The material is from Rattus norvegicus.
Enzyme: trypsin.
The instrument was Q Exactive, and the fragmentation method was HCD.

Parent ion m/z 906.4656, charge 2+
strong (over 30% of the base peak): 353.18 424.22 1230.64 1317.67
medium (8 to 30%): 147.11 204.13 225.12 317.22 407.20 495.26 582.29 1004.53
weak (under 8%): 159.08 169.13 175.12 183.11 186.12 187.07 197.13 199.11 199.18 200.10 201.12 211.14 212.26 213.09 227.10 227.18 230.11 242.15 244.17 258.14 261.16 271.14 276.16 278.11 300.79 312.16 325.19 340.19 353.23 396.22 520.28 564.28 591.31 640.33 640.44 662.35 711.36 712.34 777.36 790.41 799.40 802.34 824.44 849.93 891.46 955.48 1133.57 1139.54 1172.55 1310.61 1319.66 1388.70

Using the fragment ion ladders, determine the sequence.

Precursor (2+) at m/z 906.4656: neutral mass 1810.917 Da.

y series (read from the C-terminus; start 19.018, water plus a proton):
y1 147.11: +128.09 = K
y2 276.16: +129.05 = E
y3 407.20: +131.04 = M
y4 520.28: +113.08 = L/I
y5 591.31: +71.03 = A
y6 662.35: +71.04 = A
y7 790.41: +128.06 = Q
y8 891.46: +101.05 = T
y9 1004.53: +113.07 = L/I
y11 1230.64: +226.11 = tentatively E + P, order unknown
y12 1317.67: +87.03 = S
y13 1388.70: +71.03 = A
Spacing between the final y ion and MH+: 423.22 = a gap (residues unknown)

The b ladder begins at 1.007 (a proton) and is read from the N-terminus:
b ion 225.12: +224.11 = a gap (residues unknown)
b ion 353.18: +128.06 = Q
b ion 424.22: +71.04 = A
b ion 495.26: +71.04 = A
b ion 582.29: +87.03 = S

From these steps alone: <224.11>QAAS<226.11>LTQAALMEK. Read L as L or I.

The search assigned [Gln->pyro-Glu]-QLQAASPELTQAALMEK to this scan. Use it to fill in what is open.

Gap 224.11 -> [Gln->pyro-Glu]-QL (224.116)
Gap 226.11 -> PE (226.095)
Its calculated mass is 1810.914 Da, and the precursor gives 1810.917.

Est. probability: 99%
Peak annotations:
147.11 → y1
159.08 → int AS
197.13 → a2
199.11 → int PE-CO
200.10 → int QA
225.12 → b2
227.10 → int PE
230.11 → int TQ
242.15 → int LQ
258.14 → y2-H2O
271.14 → int QAA
276.16 → y2
325.19 → a3
340.19 → int PEL
353.18 → b3
396.22 → a4
407.20 → y3
424.22 → b4
495.26 → b5
520.28 → y4
564.28 → b6-H2O
582.29 → b6
591.31 → y5
640.33 → int PELTQA
662.35 → y6
790.41 → y7
891.46 → y8
1004.53 → y9
1230.64 → y11
1317.67 → y12
1388.70 → y13